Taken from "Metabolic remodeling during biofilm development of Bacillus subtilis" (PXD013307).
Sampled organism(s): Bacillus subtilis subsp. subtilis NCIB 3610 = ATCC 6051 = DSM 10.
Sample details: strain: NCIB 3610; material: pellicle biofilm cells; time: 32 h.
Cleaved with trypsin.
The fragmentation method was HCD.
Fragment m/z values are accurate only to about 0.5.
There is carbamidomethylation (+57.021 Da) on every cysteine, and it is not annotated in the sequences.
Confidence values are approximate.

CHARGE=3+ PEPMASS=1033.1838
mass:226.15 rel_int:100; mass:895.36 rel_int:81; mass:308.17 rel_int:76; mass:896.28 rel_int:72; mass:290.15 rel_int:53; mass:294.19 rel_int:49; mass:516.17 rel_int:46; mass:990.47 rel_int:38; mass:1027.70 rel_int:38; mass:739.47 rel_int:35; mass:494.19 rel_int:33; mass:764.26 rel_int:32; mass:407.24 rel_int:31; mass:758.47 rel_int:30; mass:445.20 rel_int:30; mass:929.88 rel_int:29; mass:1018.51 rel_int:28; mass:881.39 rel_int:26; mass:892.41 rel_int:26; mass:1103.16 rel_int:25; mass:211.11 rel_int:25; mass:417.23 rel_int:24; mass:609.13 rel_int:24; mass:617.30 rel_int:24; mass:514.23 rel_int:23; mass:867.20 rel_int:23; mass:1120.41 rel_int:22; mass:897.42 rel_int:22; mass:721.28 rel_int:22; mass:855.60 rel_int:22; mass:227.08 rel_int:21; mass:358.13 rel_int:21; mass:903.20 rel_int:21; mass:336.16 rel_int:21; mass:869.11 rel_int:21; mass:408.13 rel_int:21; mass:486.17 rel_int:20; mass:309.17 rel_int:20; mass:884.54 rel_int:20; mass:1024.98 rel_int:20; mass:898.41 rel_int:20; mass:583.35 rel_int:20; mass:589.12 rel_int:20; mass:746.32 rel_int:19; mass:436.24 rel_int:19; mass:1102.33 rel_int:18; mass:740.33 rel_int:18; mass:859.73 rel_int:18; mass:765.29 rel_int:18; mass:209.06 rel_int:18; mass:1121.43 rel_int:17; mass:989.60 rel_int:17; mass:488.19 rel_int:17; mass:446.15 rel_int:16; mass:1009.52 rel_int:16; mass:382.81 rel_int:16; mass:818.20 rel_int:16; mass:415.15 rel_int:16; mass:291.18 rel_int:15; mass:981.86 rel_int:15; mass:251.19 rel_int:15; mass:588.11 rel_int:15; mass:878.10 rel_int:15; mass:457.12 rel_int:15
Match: HGLHATFMPKPLFGVNGSGMHCNLSLFK
How sure: 0.99
Also possible: -
PTMs: only the fixed ones; Precursor error: +1.5 ppm; Share of listed intensity explained: 42%; Species: Bacillus subtilis; Precursor neutral mass: 3096.530 Da; Order taken from the database: H1-L3, P9-K10, P11-L12, G14-G17, S18-M20, N23-L24, F27-K28
What each peak is:
mass:226.15 rel_int:100 ion:?; mass:895.36 rel_int:81 ion:b8; mass:308.17 rel_int:76 ion:b3; mass:896.28 rel_int:72 ion:?; mass:290.15 rel_int:53 ion:b3-H2O; mass:294.19 rel_int:49 ion:y2; mass:516.17 rel_int:46 ion:b5; mass:990.47 rel_int:38 ion:?; mass:1027.70 rel_int:38 ion:?; mass:739.47 rel_int:35 ion:b13^2+; mass:494.19 rel_int:33 ion:y4; mass:764.26 rel_int:32 ion:b7; mass:407.24 rel_int:31 ion:y3; mass:758.47 rel_int:30 ion:?; mass:445.20 rel_int:30 ion:b4; mass:929.88 rel_int:29 ion:?; mass:1018.51 rel_int:28 ion:y8; mass:881.39 rel_int:26 ion:y7; mass:892.41 rel_int:26 ion:?; mass:1103.16 rel_int:25 ion:?; mass:211.11 rel_int:25 ion:?; mass:417.23 rel_int:24 ion:a4; mass:609.13 rel_int:24 ion:?; mass:617.30 rel_int:24 ion:b6; mass:514.23 rel_int:23 ion:?; mass:867.20 rel_int:23 ion:?; mass:1120.41 rel_int:22 ion:?; mass:897.42 rel_int:22 ion:?; mass:721.28 rel_int:22 ion:y6; mass:855.60 rel_int:22 ion:?; mass:227.08 rel_int:21 ion:?; mass:358.13 rel_int:21 ion:?; mass:903.20 rel_int:21 ion:b17^2+; mass:336.16 rel_int:21 ion:?; mass:869.11 rel_int:21 ion:?; mass:408.13 rel_int:21 ion:?; mass:486.17 rel_int:20 ion:?; mass:309.17 rel_int:20 ion:?; mass:884.54 rel_int:20 ion:y16^2+; mass:1024.98 rel_int:20 ion:?; mass:898.41 rel_int:20 ion:?; mass:583.35 rel_int:20 ion:?; mass:589.12 rel_int:20 ion:?; mass:746.32 rel_int:19 ion:b7-H2O; mass:436.24 rel_int:19 ion:?; mass:1102.33 rel_int:18 ion:y20^2+; mass:740.33 rel_int:18 ion:?; mass:859.73 rel_int:18 ion:?; mass:765.29 rel_int:18 ion:b7 isotope; mass:209.06 rel_int:18 ion:?; mass:1121.43 rel_int:17 ion:?; mass:989.60 rel_int:17 ion:y18^2+; mass:488.19 rel_int:17 ion:?; mass:446.15 rel_int:16 ion:?; mass:1009.52 rel_int:16 ion:?; mass:382.81 rel_int:16 ion:b7^2+; mass:818.20 rel_int:16 ion:?; mass:415.15 rel_int:16 ion:?; mass:291.18 rel_int:15 ion:?; mass:981.86 rel_int:15 ion:?; mass:251.19 rel_int:15 ion:?; mass:588.11 rel_int:15 ion:?; mass:878.10 rel_int:15 ion:?; mass:457.12 rel_int:15 ion:?